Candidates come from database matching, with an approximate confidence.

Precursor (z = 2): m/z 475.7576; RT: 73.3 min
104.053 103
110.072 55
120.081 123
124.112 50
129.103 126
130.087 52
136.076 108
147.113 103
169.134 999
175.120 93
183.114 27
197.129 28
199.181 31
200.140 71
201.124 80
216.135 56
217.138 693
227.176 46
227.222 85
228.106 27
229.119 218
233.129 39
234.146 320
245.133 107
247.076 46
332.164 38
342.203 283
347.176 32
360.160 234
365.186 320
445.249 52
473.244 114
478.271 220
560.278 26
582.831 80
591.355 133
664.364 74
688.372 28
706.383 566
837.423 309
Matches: {"LMDILMSK": 0.99}
PTMs: none | Chemical formula: C41H75N9O12S2 | Theoretical neutral mass: 949.4977 Da | Precursor mass error: +3.1 ppm | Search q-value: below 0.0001
Assignments: imm. M 104.05 | y1-H2O 129.10 | y1-NH3 130.09 | y1 147.11 | int. IL-CO 199.18 | int. DI-CO 201.12 | y2-H2O 216.14 | a2 217.14 | int. IL 227.18 | int. DI 229.12 | y2 234.15 | b2 245.13 | int. MD 247.08 | a3 332.16 | int. DIL 342.20 | y3-H2O 347.18 | b3 360.16 | y3 365.19 | a4 445.25 | b4 473.24 | y4 478.27 | y5 591.36 | y6-H2O 688.37 | y6 706.38 | y7 837.42

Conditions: Taxon: Danio rerio. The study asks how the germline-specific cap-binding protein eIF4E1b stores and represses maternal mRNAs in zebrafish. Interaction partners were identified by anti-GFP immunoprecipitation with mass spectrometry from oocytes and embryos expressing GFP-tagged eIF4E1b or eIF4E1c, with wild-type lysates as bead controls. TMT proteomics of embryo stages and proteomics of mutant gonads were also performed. Proteolysis: trypsin. MS/MS fragmentation: HCD.